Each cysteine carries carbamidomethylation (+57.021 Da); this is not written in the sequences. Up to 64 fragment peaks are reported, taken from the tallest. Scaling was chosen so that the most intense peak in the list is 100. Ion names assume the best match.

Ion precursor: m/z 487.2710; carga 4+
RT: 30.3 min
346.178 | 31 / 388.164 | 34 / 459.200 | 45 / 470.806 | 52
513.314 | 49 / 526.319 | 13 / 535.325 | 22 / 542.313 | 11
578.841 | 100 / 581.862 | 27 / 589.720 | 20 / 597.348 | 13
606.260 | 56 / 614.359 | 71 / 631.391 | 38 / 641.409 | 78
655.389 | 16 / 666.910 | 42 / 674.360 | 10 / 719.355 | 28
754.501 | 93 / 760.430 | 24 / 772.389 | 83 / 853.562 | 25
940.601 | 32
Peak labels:
  388.164 b3
  459.200 b4
  470.806 y8^2
  513.314 y4
  526.319 y9-H2O^2
  535.325 y9^2
  578.841 y10^2
  606.260 b5
  614.359 y11^2
  641.409 y5
  719.355 b6
  754.501 y6
  772.389 b7-H2O
  853.562 y7
  940.601 y8
Likeliest peptide: SYHAFLASESVIKQIPR
Conf.: 99%
Runners-up: nothing close
Modified residues: none
Formula: C89H140N24O25
Mass error: +6.5 ppm
Cleavages seen: 11 of 16
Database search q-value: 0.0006
Source protein: Large ribosomal subunit protein uL1y (RPL10AB, P59230)
Location: 105-121
Organism: Arabidopsis thaliana
Stretches of unproven order: S1-H3, Q14-R17

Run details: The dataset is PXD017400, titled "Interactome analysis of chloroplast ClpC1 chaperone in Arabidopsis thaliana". Species of origin: Arabidopsis thaliana. The sample: material: rosette leaf, StrepTactin affinity eluate. Peptides were generated by digestion with trypsin. What were the spectra measured on? Q Exactive.